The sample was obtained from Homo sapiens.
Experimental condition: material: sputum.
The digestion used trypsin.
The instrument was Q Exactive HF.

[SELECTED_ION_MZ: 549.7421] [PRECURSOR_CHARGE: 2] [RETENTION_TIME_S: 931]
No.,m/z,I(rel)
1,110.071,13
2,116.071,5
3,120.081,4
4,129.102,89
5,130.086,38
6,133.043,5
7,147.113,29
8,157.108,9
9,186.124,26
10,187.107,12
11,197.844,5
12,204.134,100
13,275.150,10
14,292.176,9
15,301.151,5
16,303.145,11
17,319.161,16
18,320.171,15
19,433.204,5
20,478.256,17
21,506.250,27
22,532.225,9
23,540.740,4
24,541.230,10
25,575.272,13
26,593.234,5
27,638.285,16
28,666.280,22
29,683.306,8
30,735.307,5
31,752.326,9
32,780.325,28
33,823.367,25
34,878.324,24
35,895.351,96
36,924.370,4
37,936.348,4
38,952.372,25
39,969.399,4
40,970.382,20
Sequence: RYWC(cam)NDGK
Match confidence: very strong
Modifications: carbamidomethylation on C4
Formula: C47H67N15O14S
Intensity explained: 83%
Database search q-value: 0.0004
Protein match: Lysozyme C (LYZ, P61626)
Species: Homo sapiens
Measured neutral mass: 1097.470 Da
Cleavage: one end was not made by the enzyme
Annotation: y1 = 147.113, y2 = 204.134, y3 = 319.161, y4 = 433.204, y5 = 593.234, b2 = 320.171, b3 = 506.250, b4 = 666.280, b5 = 780.325, b6 = 895.351, b7 = 952.372, y1-H2O = 129.102, y1-NH3 = 130.086, y2-H2O = 186.124, y2-NH3 = 187.107, y3-H2O = 301.151, y7-H2O = 924.370, b2-NH3 = 303.145, b6-NH3 = 878.324, a2 = 292.176, a3 = 478.256, a4 = 638.285, a5 = 752.326, parent-H2O++ = 540.740, parent-NH3++ = 541.230, C(cam) immonium = 133.043